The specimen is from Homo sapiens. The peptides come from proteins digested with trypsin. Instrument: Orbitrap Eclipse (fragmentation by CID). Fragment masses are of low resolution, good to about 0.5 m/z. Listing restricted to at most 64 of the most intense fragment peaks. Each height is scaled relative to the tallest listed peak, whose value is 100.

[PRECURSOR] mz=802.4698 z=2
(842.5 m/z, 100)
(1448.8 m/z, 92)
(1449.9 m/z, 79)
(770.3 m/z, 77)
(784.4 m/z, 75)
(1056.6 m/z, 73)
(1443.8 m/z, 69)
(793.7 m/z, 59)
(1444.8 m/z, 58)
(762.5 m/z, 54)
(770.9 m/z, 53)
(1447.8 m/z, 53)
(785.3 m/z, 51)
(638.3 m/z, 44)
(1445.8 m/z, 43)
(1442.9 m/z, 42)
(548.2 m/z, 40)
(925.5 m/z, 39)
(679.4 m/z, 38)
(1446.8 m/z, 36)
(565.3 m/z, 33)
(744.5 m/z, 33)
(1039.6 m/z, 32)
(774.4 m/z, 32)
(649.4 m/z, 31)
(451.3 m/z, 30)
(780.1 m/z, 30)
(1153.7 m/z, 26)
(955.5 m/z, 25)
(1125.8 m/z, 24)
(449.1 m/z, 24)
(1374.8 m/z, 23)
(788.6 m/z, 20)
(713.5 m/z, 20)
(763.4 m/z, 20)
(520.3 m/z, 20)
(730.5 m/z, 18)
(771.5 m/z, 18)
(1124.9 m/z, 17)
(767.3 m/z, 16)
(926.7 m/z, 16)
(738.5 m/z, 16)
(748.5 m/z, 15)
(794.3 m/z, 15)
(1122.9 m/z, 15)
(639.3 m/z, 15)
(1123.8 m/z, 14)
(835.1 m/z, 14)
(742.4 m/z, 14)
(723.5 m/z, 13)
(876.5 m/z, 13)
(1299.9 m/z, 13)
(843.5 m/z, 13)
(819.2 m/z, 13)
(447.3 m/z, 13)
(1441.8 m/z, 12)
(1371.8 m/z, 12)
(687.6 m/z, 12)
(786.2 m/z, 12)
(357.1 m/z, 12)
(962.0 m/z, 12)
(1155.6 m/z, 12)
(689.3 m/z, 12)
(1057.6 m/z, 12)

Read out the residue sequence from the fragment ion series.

Converting the precursor at m/z 802.4698 (2+) to neutral mass gives 1602.925 Da.

y series, read from the C-terminus, starting from water plus a proton (19.018):
y1 451.3: +432.3 = K(+304.21)
y2 565.3: +114.0 = N
y3 679.4: +114.1 = N
y4 842.5: +163.1 = Y
y5 955.5: +113.0 = L/I
y6 1056.6: +101.1 = T
y7 1155.6: +99.0 = V
Interval from the last y ion to the full peptide (MH+): 448.3 = maybe G + S, after taking off the terminal +304.21; order not shown

b series | from N-terminus | start H+ (1.007):
b2 449.1: +448.1 = maybe G + S, after taking off the terminal +304.21; order not shown
b3 548.2: +99.1 = V
b4 649.4: +101.2 = T
b5 762.5: +113.1 = L/I
b6 925.5: +163.0 = Y
b7 1039.6: +114.1 = N
b8 1153.7: +114.1 = N
The last b ion falls 432.2 short of MH+ minus water, which corresponds to K(+304.21)

These singly charged ions give only part of the sequence: {448.1}VTLYNNK(tmtpro). L stands for leucine or isoleucine, which have the same mass.

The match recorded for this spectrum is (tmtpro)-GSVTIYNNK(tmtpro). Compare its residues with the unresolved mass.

Gap 448.1 -> (tmtpro)-GS (448.261)
The whole peptide comes to 1602.923 Da, against 1602.925 measured.

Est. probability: 0.99
Interpreted peaks: 449.1 = b2 | 451.3 = y1 | 520.3 = a3 | 548.2 = b3 | 565.3 = y2 | 649.4 = b4 | 679.4 = y3 | 744.5 = b5-H2O | 762.5 = b5 | 763.4 = b5 isotope | 793.7 = precursor-H2O++ | 842.5 = y4 | 843.5 = y4 isotope | 925.5 = b6 | 955.5 = y5 | 1039.6 = b7 | 1056.6 = y6 | 1057.6 = y6 isotope | 1153.7 = b8 | 1155.6 = y7